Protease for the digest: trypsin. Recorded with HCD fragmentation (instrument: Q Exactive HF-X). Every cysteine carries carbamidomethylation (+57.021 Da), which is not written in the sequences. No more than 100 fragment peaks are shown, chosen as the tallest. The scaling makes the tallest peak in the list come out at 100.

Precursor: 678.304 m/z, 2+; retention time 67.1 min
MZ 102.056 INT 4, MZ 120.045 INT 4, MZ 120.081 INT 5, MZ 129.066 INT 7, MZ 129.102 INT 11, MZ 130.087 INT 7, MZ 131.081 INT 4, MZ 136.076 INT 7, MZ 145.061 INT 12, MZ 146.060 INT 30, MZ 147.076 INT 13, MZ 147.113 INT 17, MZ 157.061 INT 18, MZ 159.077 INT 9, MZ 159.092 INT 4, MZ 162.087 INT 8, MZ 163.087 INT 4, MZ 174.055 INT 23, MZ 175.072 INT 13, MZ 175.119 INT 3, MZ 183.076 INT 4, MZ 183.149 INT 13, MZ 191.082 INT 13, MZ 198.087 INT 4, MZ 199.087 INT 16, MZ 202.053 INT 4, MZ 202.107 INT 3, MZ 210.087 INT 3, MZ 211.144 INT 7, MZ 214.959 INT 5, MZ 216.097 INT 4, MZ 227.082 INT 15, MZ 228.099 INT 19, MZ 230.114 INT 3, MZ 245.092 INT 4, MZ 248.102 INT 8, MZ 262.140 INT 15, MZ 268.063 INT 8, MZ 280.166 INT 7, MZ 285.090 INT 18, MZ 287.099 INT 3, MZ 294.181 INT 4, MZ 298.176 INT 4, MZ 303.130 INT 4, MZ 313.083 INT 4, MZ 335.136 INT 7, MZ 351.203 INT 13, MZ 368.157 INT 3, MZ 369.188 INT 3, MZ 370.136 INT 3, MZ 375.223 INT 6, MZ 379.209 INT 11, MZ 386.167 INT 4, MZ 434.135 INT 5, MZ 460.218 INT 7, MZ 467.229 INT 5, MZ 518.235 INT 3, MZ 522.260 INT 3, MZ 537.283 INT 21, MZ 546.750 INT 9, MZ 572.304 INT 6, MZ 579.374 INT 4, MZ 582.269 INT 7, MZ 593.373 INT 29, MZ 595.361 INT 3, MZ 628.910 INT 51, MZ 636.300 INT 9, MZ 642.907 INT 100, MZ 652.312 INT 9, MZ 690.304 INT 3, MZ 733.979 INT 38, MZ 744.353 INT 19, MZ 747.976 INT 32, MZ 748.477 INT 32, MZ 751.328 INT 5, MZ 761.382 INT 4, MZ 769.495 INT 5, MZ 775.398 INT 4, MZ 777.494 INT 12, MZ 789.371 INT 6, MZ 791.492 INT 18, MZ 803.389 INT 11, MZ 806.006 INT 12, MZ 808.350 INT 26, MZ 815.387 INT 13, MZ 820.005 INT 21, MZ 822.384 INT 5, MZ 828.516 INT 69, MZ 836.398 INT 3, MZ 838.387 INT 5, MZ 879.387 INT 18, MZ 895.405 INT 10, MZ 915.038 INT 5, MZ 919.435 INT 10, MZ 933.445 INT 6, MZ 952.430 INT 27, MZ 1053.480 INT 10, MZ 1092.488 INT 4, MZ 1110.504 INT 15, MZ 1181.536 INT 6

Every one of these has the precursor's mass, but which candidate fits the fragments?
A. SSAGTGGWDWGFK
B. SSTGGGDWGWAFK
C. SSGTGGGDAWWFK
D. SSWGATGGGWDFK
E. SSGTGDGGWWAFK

Answer: A

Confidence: very high
Ions assigned:
immonium F: 120.081
y1-H2O: 129.102
y1-NH3: 130.087
a2: 147.076
y1: 147.113
b2-H2O: 157.061
immonium W: 159.092
b2: 175.072
SAG-H2O internal: 198.087
SAG internal: 216.097
b3-H2O: 228.099
AGT internal: 230.114
y2: 294.181
b4: 303.130
y3: 351.203
b5-H2O: 386.167
y9-H2O(2+): 518.235
y4: 537.283
y10-H2O(2+): 546.750
y11-H2O(2+): 582.269
y5: 652.312
y6: 838.387
y7: 895.405
y8: 952.430
y9: 1053.480
y10-H2O: 1092.488
y10: 1110.504
y11: 1181.536